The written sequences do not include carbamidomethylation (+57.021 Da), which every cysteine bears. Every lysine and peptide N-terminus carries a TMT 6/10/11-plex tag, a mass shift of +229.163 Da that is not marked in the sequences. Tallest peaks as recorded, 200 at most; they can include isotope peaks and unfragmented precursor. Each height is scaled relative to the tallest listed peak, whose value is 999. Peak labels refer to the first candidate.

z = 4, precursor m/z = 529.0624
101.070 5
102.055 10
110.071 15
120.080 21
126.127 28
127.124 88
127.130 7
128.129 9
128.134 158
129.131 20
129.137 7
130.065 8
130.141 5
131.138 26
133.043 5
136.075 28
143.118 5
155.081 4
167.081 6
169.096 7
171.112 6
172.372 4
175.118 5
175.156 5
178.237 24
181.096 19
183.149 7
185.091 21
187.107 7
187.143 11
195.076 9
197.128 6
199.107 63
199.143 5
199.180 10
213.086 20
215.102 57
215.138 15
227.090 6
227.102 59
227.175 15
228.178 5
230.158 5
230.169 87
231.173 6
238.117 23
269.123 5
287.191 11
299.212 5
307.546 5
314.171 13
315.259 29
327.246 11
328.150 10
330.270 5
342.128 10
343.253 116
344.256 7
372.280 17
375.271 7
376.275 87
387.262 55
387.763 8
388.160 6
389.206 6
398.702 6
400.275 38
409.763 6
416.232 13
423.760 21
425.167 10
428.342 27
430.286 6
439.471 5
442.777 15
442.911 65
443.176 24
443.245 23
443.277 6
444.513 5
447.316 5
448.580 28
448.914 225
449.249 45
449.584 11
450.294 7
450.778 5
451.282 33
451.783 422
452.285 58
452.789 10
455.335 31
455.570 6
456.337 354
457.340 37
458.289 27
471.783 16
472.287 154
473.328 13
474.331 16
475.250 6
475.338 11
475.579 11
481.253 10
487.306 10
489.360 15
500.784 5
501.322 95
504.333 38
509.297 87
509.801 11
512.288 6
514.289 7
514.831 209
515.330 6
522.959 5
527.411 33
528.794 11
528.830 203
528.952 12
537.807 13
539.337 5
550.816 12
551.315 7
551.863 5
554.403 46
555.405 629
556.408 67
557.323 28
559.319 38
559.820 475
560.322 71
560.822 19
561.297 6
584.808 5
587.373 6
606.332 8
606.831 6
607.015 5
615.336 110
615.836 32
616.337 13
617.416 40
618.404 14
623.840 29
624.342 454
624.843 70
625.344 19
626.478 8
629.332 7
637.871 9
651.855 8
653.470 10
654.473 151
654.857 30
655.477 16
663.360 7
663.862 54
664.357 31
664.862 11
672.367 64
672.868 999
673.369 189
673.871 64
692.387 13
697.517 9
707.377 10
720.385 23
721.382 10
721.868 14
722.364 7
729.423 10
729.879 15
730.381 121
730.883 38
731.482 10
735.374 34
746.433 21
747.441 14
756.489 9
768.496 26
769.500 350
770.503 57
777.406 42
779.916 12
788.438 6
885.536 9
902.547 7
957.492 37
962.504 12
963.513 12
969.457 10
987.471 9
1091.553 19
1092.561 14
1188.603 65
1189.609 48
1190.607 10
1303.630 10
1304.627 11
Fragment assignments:
672.868,y9++
555.405,b3
559.820,y7++
624.342,y8++
451.783,y5++
456.337,b2
769.500,b5
448.914,y9+++
673.369,y9++ M+1
128.134,reporter ion
654.473,b4
730.381,y10++
343.253,b1
615.336,y8-H2O++
127.124,reporter ion
509.297,y6++
230.169,cleaved tag
376.275,y1
560.322,y7++ M+1
624.843,y8++ M+1
556.408,b3 M+1
673.871,y9++ M+2
199.107,int(PE-CO)
227.102,int(PE)
452.285,y5++ M+1
215.102,int(VD)
770.503,b5 M+1
387.262,y4++
663.862,y9-H2O++
449.249,y9+++ M+1
617.416,y3
730.883,y10++ M+1
504.333,y2
457.340,b2 M+1
527.411,a3
615.836,y8-H2O++ M+1
315.259,a1
126.127,reporter ion
428.342,a2
131.138,reporter ion
443.176,int(DPET)
185.091,int(DP-CO)
129.131,reporter ion
213.086,int(DP)
625.344,y8++ M+2
560.822,y7++ M+2
655.477,b4 M+1
442.777,y5-H2O++
721.868,y10-NH3++
616.337,y8-H2O++ M+2
314.171,int(VVD)
779.916,y11++
550.816,y7-H2O++
509.801,y6++ M+1
449.584,y9+++ M+2
102.055,immonium E
328.150,int(PET)
487.306,y2-NH3
452.789,y5++ M+2
342.128,int(DPE)
885.536,y5-NH3
128.129,reporter ion
756.489,y4-NH3
626.478,a4
387.763,y4++ M+1
127.130,reporter ion
551.315,y7-H2O++ M+1
129.137,reporter ion
344.256,b1 M+1
722.364,y10-NH3++ M+1
187.107,int(VD-CO)
231.173,cleaved tag M+1
500.784,y6-NH3++
101.070,immonium Q
199.143,int(VV)
130.141,reporter ion
First choice: LLVVDPETDERLQK
Est. probability: 0.99
Calculated mass: 2112.2196 Da
Error: +0.4 ppm
Explained intensity: 73%
Backbone bonds with an ion: 13 of 13
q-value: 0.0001
Species: Felis catus
Order taken from the database: none

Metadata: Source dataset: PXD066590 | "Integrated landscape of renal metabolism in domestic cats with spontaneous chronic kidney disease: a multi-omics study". The sample material stems from Felis catus. Experimental condition: material: kidney cortex. Digested with trypsin. Source instrument: Orbitrap Fusion Lumos.